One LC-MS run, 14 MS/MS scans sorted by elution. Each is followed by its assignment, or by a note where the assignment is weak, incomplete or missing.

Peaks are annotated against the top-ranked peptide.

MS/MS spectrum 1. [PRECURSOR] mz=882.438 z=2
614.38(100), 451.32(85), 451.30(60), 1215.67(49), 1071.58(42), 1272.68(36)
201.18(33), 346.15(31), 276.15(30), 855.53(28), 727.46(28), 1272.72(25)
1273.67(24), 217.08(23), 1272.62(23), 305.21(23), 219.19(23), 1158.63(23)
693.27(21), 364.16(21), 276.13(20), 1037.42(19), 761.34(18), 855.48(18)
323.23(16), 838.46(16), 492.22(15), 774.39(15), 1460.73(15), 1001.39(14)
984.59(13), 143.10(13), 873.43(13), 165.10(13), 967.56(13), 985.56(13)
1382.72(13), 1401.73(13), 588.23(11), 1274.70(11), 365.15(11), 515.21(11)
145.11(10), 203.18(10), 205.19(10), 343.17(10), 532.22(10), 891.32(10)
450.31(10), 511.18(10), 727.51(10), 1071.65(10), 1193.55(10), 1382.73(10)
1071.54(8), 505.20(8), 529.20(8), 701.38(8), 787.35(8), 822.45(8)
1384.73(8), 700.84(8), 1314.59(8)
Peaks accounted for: y1+ at 451.32; y2+ at 614.38; y3+ at 727.46; y4+ at 855.53; y6+ at 1071.58; y7+ at 1158.63; y8+ at 1215.67; y9+ at 1272.68; y11++ at 774.39; b2+ at 217.08; b4+ at 492.22; b7+ at 693.27; b10+ at 1037.42; y5-NH3+ at 967.56; y10-H2O+ at 1382.72; parent-H2O++ at 873.43; cleaved tag at 305.21
Plausible peptides:
* TDFQGGSSEQLYK[+304.2054] (prob. 0.99)
Matched intensity: 44%; Bonds covered: 9 of 12; Neutral mass: 1762.861 Da

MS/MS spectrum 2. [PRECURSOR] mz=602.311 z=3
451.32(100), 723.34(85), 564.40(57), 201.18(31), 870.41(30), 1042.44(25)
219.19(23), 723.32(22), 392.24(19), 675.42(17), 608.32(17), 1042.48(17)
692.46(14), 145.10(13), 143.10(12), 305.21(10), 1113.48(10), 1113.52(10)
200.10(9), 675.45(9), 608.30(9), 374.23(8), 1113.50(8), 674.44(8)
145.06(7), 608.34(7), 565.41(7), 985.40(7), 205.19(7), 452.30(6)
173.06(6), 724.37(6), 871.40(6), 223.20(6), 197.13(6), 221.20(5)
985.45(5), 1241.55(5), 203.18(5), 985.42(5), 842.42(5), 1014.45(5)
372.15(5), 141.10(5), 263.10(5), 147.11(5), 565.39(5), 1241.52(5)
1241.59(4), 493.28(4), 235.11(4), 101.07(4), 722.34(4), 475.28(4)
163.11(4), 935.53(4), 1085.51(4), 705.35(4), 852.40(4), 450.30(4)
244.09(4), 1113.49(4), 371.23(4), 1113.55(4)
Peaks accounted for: y1+ at 451.32; y2+ at 564.40; y3+ at 692.46; b1+ at 392.24; b2+ at 493.28; b3+ at 608.32; b4+ at 723.34; b5+ at 870.41; b6+ at 985.45; b8+ at 1113.50; b9+ at 1241.55; b2-H2O+ at 475.28; b5-H2O+ at 852.40; a5+ at 842.42; a8+ at 1085.51; int. N[+0.9840]G-CO at 145.06; int. N[+0.9840]G at 173.06; int. AQ at 200.10; int. DF-CO at 235.11; int. DF at 263.10; int. N[+0.9840]GAQ at 372.15; Q immonium at 101.07
Plausible peptides:
* [+304.2054]-STDDFN[+0.9840]GAQLK[+304.2054] (prob. 0.98)
Matched intensity: 53%; Bonds covered: 9 of 10; Neutral mass: 1803.911 Da

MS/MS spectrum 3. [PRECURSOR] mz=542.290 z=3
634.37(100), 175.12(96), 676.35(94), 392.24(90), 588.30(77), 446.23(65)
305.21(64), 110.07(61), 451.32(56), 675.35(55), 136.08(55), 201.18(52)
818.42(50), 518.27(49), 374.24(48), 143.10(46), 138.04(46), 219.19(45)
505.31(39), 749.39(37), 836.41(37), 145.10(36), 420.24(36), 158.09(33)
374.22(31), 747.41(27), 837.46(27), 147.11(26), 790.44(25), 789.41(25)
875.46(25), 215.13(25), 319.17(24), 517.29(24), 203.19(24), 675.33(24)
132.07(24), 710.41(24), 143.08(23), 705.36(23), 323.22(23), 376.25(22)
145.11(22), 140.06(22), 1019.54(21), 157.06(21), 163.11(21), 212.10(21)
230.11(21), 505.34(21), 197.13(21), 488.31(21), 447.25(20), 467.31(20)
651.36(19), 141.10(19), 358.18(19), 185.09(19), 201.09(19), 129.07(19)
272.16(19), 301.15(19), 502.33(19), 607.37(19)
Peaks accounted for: y1+ at 175.12; y4+ at 446.23; y6+ at 588.30; y7+ at 675.35; y9+ at 875.46; b1+ at 392.24; b3+ at 634.37; b4+ at 749.39; y1-NH3+ at 158.09; y3-NH3+ at 358.18; b5-H2O+ at 818.42; int. SAA-H2O at 212.10; int. SAA at 230.11; int. LSA at 272.16; cleaved tag at 305.21; y7+ M+1 at 676.35
Plausible peptides:
* [+304.2054]-SLEN[+0.9840]SLSAAAAER isolated at M+1 (prob. 0.90)
Matched intensity: 38%; Bonds covered: 7 of 12; Neutral mass: 1623.848 Da (M+1 peak)

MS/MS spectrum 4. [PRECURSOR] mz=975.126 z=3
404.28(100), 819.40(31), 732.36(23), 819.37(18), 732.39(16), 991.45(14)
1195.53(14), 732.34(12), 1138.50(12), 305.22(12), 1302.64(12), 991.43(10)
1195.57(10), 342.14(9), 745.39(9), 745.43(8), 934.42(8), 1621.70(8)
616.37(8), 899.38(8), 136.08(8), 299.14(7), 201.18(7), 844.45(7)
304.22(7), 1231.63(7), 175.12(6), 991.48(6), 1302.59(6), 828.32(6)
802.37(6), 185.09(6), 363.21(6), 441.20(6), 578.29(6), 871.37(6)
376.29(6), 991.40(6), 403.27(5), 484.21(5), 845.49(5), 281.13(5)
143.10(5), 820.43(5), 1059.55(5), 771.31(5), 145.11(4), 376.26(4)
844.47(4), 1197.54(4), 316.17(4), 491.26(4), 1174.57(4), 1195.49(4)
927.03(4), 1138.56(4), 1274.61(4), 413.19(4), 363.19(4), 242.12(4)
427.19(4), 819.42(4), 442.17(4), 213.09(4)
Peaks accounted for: y1+ at 175.12; y3+ at 363.19; y4+ at 491.26; y5+ at 578.29; y7+ at 732.36; y8+ at 819.40; y9+ at 934.42; y10+ at 991.45; y11+ at 1138.50; y12+ at 1195.53; y16+ at 1621.70; b1+ at 404.28; b3+ at 616.37; b4+ at 745.39; b5+ at 844.47; b7+ at 1059.55; b8+ at 1174.57; b9+ at 1231.63; b10+ at 1302.64; y8-NH3+ at 802.37; a1+ at 376.29; int. PS at 185.09; int. PD at 213.09; int. PSN at 299.14; int. PSNQ at 427.19; int. PDEV at 441.20; int. PSNQG at 484.21
Plausible peptides:
* [+304.2054]-VPDEVSQN[+0.9840]GAPSNQGFGDSPGSQSTR (prob. 0.90)
Matched intensity: 57%; Bonds covered: 18 of 25; Neutral mass: 2922.356 Da

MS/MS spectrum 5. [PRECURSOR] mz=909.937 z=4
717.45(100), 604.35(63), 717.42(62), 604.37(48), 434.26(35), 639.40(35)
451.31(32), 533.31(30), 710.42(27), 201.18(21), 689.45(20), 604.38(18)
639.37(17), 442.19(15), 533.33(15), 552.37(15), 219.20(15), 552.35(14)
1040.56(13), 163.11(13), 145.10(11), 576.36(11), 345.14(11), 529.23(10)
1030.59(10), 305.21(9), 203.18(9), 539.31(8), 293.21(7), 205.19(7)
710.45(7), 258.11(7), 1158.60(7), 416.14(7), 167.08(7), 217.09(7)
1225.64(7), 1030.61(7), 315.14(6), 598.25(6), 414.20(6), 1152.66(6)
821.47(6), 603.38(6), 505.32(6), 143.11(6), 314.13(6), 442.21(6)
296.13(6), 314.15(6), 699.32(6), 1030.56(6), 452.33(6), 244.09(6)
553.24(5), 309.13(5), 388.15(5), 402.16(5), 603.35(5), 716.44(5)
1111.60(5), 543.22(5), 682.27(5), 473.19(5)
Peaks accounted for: y2+ at 552.37; y3+ at 639.40; y4+ at 710.45; y7+ at 1040.56; y8+ at 1111.60; y9+ at 1225.64; b1+ at 434.26; b2+ at 533.33; b3+ at 604.37; b4+ at 717.45; b7+ at 1030.59; y5-NH3+ at 821.47; a3+ at 576.36; int. QD at 244.09; int. EQ at 258.11; int. GANA at 314.15; int. ASDQ at 402.16; int. N[+0.9840]GQD at 416.14; int. PSEQS at 529.23; cleaved tag at 305.21
Plausible peptides:
* [+304.2054]-EVAIPSEQSSTFSNSN[+0.9840]GQDGANASDQASTK[+304.2054] (prob. 0.45)
* [+304.2054]-EVAIPSEQSSTFSNSNGQDGANASDQASTK[+304.2054] isolated at M+1 (prob. 0.30)
* [+304.2054]-EVAIPSEQSSTFSN[+0.9840]SNGQDGANASDQASTK[+304.2054] (prob. 0.10)
* anything else (prob. 0.15)
Neutral mass: 3635.719 Da

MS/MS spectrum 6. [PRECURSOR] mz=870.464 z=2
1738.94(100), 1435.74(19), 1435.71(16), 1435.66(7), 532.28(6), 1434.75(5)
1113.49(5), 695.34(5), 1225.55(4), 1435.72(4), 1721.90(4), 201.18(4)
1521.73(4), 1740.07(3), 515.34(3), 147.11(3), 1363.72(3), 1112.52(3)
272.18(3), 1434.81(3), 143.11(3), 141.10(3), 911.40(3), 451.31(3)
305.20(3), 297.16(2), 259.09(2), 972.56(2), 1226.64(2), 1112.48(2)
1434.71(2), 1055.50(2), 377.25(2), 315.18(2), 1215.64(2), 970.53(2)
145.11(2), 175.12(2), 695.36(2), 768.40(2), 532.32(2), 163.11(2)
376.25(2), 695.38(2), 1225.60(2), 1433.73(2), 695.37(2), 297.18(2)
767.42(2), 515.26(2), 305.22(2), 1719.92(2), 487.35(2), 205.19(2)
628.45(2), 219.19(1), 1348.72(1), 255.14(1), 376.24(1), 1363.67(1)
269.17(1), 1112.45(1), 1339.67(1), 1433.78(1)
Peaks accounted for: y1+ at 175.12; y2+ at 272.18; y4+ at 532.28; y5+ at 695.34; y9+ at 1055.50; y10+ at 1112.48; y11+ at 1225.60; b2+ at 515.34; y2-NH3+ at 255.14; y4-NH3+ at 515.26; a2+ at 487.35
Plausible peptides:
* [+304.2054]-PILGGSSEYPYPR (prob. 0.80)
* anything else (prob. 0.20)
Neutral mass: 1738.913 Da

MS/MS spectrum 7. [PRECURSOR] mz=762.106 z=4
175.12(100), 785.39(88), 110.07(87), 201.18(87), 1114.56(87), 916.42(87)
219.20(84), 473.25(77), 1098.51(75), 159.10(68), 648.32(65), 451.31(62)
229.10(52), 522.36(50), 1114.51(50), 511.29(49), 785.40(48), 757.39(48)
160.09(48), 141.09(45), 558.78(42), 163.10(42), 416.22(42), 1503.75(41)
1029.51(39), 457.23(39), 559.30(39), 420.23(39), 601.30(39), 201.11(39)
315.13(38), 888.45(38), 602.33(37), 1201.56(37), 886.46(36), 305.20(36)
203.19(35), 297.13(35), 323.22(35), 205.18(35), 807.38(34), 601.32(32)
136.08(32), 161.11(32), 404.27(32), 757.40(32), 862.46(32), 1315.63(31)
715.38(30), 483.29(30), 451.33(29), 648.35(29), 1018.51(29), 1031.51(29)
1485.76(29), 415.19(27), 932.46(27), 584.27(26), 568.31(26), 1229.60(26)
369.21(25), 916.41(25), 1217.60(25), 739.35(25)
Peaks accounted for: y1+ at 175.12; y3++ at 160.09; y4+ at 416.22; y5+ at 473.25; y6+ at 601.30; y8+ at 886.46; y10+ at 1114.56; y11+ at 1201.56; y12+ at 1315.63; b3+ at 648.32; b4+ at 785.39; b5+ at 916.42; b6+ at 1029.51; b7++ at 558.78; b8+ at 1229.60; b10+ at 1485.76; y6-NH3+ at 584.27; b7-H2O+ at 1098.51; a4+ at 757.39; H immonium at 110.07
Plausible peptides:
* [+304.2054]-DNNHMISLQQNENSPMWVQGPGSR isolated at M+2 (prob. 0.50)
* [+304.2054]-DNNHMISLQQN[+0.9840]ENSPMWVQGPGSR isolated at M+1 (prob. 0.25)
* [+304.2054]-DNNHMISLQQNEN[+0.9840]SPMWVQGPGSR isolated at M+1 (prob. 0.10)
* [+304.2054]-DNNHMISLQQ[+0.9840]NENSPMWVQGPGSR isolated at M+1 (prob. 0.05)
Neutral mass: 3044.395 Da (M+2 peak)

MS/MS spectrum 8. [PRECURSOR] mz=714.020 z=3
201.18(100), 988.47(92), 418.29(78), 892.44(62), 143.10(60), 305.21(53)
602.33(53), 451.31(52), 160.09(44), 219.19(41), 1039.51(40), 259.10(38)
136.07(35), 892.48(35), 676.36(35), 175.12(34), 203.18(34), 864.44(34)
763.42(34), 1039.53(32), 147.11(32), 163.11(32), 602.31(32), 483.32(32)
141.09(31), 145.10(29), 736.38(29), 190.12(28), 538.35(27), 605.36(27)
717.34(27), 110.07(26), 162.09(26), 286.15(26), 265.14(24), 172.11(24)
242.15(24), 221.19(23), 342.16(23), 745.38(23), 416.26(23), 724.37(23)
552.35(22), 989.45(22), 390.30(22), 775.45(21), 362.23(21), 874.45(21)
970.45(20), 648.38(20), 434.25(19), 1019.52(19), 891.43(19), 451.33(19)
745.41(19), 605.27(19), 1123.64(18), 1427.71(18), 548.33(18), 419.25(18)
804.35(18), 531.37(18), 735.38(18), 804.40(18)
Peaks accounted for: y1+ at 175.12; y3+ at 416.26; y5+ at 602.33; y6+ at 717.34; y8+ at 891.43; y9+ at 988.47; b1+ at 418.29; b4+ at 763.42; b6+ at 1039.53; y2-NH3+ at 286.15; y9-H2O+ at 970.45; b4-H2O+ at 745.41; b5-H2O+ at 874.45; a1+ at 390.30; a3+ at 648.38; cleaved tag at 305.21
Plausible peptides:
* [+304.2054]-IEESEFLPSSN[+0.9840]GELQR (prob. 0.98)
Matched intensity: 29%; Bonds covered: 9 of 15; Neutral mass: 2139.038 Da

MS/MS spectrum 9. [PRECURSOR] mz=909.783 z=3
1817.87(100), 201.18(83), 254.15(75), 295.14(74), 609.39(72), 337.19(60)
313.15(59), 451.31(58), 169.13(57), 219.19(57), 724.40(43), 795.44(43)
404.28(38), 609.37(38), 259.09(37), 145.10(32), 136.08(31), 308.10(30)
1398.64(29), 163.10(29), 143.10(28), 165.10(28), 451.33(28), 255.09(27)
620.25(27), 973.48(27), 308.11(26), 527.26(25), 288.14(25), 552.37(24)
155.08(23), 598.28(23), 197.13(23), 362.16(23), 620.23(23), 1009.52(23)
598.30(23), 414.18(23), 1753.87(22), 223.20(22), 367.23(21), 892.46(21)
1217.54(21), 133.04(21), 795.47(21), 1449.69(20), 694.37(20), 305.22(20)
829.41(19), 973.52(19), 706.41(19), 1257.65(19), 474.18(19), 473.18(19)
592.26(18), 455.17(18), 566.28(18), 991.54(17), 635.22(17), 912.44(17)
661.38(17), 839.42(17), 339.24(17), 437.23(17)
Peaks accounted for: y3+ at 609.39; y9+ at 1257.65; b5+ at 620.25; b11+ at 1217.54; b17+ at 1817.87; y6-H2O+ at 892.46; y7-H2O+ at 991.54; b4-H2O+ at 474.18; C(cam) immonium at 133.04
Plausible peptides:
* FC[+57.0215]PSQPGVIC[+57.0215]APVGTFVDADGTK[+304.2054] (prob. 0.90)
Matched intensity: 16%; Bonds covered: 5 of 22; Neutral mass: 2726.327 Da

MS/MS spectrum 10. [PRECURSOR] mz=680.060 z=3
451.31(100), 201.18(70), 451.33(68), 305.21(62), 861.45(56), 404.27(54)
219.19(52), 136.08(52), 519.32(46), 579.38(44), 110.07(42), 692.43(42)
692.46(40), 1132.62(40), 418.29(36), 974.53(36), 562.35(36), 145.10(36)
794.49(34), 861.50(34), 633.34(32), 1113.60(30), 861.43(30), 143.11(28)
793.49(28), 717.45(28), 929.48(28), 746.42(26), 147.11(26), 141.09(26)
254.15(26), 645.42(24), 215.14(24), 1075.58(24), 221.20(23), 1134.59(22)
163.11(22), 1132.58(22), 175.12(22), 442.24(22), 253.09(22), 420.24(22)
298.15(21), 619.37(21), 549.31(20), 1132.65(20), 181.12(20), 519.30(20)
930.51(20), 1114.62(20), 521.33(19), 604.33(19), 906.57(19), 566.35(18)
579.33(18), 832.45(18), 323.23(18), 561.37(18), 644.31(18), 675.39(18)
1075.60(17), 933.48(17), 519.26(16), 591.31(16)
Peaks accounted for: y1+ at 451.31; y2+ at 579.38; y3+ at 692.46; y4+ at 793.49; y5+ at 906.57; b1+ at 404.27; b2+ at 519.30; b3+ at 633.34; b4+ at 746.42; b5+ at 861.45; b6+ at 974.53; b7+ at 1075.60; b8+ at 1132.62; y2-NH3+ at 562.35
Plausible peptides:
* [+304.2054]-VN[+0.9840]NLDLTGITLQK[+304.2054] (prob. 0.95)
Matched intensity: 28%; Bonds covered: 12 of 12; Neutral mass: 2037.158 Da

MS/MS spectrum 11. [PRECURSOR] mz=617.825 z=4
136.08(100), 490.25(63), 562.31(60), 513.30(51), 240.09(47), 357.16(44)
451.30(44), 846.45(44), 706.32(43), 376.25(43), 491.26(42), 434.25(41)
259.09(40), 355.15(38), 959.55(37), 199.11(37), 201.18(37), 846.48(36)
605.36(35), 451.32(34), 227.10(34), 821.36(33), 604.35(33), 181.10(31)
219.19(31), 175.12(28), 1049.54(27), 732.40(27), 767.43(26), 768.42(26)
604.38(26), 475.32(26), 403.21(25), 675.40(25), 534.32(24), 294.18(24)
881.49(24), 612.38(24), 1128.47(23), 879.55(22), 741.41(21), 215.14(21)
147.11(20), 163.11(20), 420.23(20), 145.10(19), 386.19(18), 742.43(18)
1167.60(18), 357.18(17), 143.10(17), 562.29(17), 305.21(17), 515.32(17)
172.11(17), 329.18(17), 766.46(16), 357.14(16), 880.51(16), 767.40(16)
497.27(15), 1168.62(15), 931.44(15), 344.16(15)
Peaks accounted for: y1+ at 175.12; y6+ at 612.38; b1+ at 376.25; b2+ at 475.32; b4+ at 767.43; b5+ at 880.51; Y immonium at 136.08
Plausible peptides:
* [+304.2054]-AVEYLYSGIPEQAEVPAVAR isolated at M+2 (prob. 0.30)
* [+304.2054]-AVEYLYSGIPEQ[+0.9840]AEVPAVAR isolated at M+1 (prob. 0.25)
* anything else (prob. 0.45)
Neutral mass: 2467.271 Da (M+2 peak)

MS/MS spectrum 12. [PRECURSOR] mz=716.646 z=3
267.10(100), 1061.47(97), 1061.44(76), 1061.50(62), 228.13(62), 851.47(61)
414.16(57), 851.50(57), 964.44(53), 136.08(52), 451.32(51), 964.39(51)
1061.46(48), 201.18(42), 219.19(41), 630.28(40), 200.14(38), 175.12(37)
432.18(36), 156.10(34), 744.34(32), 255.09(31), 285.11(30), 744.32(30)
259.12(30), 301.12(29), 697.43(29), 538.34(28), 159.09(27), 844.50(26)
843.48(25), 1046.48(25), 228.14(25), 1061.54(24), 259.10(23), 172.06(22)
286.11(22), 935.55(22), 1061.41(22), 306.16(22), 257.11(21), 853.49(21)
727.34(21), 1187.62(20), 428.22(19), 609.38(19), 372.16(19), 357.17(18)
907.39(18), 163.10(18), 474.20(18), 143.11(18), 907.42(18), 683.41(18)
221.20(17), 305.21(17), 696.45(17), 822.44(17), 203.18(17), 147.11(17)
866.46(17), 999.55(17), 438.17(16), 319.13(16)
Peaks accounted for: y1+ at 175.12; y4+ at 630.28; y5+ at 744.34; y6+ at 907.39; y7+ at 964.39; y8+ at 1061.47; b2+ at 228.13; b3+ at 357.17; b4+ at 428.22; y7-NH3++ at 474.20; a2+ at 200.14; int. AWGG at 372.16; Y immonium at 136.08; W immonium at 159.09
Plausible peptides:
* NLEAWGGLMDPGYNYYER (prob. 0.90)
Matched intensity: 26%; Bonds covered: 9 of 17; Neutral mass: 2146.916 Da

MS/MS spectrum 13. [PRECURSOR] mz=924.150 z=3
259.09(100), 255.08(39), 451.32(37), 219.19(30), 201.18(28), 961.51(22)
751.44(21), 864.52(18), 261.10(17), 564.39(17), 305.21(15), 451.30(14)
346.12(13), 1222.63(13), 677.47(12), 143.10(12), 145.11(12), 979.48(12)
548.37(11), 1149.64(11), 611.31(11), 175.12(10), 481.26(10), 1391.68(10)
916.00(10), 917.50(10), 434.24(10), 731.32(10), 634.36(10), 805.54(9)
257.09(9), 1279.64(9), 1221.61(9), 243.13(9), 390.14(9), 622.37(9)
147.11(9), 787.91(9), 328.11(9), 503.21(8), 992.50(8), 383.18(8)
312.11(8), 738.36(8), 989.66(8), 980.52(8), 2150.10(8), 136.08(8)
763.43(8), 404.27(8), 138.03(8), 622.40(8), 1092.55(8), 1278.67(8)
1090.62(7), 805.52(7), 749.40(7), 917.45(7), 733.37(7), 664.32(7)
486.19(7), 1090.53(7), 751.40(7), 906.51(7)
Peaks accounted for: y1+ at 451.32; y3+ at 622.37; y4+ at 751.44; y5+ at 864.52; y9+ at 1278.67; b3+ at 634.36; b6+ at 979.48; b7+ at 1092.55; b8+ at 1221.61; b10+ at 1391.68
Plausible peptides:
* [+304.2054]-ESLETN[+0.9840]LEGLTVDEALEGNK[+304.2054] (prob. 0.40)
* [+304.2054]-ESLETN[+0.9840]LEGLTVDEAIEGNK[+304.2054] (prob. 0.40)
* anything else (prob. 0.20)
Neutral mass: 2769.428 Da

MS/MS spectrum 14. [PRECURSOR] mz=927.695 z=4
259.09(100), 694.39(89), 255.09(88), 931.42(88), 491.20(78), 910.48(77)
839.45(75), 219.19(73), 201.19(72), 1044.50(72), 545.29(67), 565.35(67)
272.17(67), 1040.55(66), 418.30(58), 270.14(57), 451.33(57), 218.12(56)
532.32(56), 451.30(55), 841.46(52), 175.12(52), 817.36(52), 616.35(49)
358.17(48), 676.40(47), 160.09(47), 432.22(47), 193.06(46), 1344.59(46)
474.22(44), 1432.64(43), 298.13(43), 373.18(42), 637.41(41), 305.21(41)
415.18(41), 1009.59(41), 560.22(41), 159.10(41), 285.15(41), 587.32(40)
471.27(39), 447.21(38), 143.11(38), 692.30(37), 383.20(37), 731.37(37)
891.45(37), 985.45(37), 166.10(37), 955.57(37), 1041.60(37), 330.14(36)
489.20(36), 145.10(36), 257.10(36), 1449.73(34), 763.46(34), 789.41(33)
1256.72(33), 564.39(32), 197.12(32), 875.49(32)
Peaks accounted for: y1+ at 451.33; y2+ at 565.35; y3+ at 694.39; y4+ at 841.46; y6+ at 1041.60; b7+ at 817.36; b8+ at 931.42; b9+ at 1044.50; b13+ at 1432.64; y3-H2O+ at 676.40; y5-H2O+ at 910.48; b4-NH3+ at 489.20; cleaved tag at 305.21
Plausible peptides:
* SDFRDPVNIGSDEMVSMNEMAEIVLSFENK[+304.2054] (prob. 0.60)
* anything else (prob. 0.40)
Neutral mass: 3706.751 Da

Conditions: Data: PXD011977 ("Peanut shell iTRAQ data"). Origin (species): Arachis hypogaea. Sample conditions: run type: fraction series; material: shell; extract: high-pH reversed-phase peptide fraction; itraq channels: mixed treatment conditions. Digestion enzyme: trypsin. Acquisition was done on TripleTOF 5600.